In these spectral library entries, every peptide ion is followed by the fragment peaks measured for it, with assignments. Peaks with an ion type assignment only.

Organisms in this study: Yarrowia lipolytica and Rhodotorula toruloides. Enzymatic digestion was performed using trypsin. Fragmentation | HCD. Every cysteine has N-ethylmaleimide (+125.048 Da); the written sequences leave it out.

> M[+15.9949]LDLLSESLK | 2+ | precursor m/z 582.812
129.1020/4 y1-18
130.0861/3 y1-17
147.1125/10 y1
197.1286/4 b2-64
201.1235/3 LS internal
233.1318/70 a2
260.1967/3 y2
261.1268/33 b2
312.1553/5 b3-64
347.2298/10 y3
358.1416/2 b3-18
376.1542/30 b3
425.2375/2 b4-64
461.2440/4 a4
476.2704/6 y4
489.2370/10 b4
538.3254/2 b5-64
550.8145/57 precursor-64^2+
563.3040/39 y5
573.8082/7 precursor-18^2+
574.3049/9 precursor-17^2+
602.3211/5 b5
676.3885/41 y6
789.4698/31 y7
886.4832/3 y8-18
904.4982/100 y8
1017.5818/15 y9
Confidence: almost certain, 99%